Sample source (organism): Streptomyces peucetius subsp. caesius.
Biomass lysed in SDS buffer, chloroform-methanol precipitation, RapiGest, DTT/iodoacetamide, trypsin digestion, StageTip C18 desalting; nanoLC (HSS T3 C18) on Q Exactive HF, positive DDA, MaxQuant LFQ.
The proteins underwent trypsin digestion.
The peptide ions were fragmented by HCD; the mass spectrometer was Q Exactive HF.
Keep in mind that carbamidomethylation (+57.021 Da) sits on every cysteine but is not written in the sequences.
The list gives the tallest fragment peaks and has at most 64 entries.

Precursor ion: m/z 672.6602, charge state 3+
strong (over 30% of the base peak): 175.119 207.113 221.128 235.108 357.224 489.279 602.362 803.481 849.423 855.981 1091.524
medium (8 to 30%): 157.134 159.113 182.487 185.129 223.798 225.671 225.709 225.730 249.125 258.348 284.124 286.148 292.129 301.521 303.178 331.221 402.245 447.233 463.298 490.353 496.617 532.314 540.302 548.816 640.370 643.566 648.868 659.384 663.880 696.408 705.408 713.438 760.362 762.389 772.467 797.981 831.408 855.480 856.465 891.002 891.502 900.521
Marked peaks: {"y1": 175.119, "y2": 303.178, "y3": 402.245, "y4": 489.279, "y5": 602.362, "y6": 762.389, "y7": 849.423, "y10": 1091.524, "b2": 185.129, "y2-NH3": 286.148, "y7-H2O": 831.408, "a2": 157.134}
Interpretation: IATFSNYQGGQSCISVQR
Confidence in the match: 0.99
Close rivals: none found
Modified residues: only the fixed ones | Formula: C85H134N26O29S | Precursor error: +2.8 ppm | Intensity explained: 35% | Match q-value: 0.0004 | Observed mass: 2014.959 Da | Order not fixed by the main ion series: I1-A2, T3-Q8, G9-Q11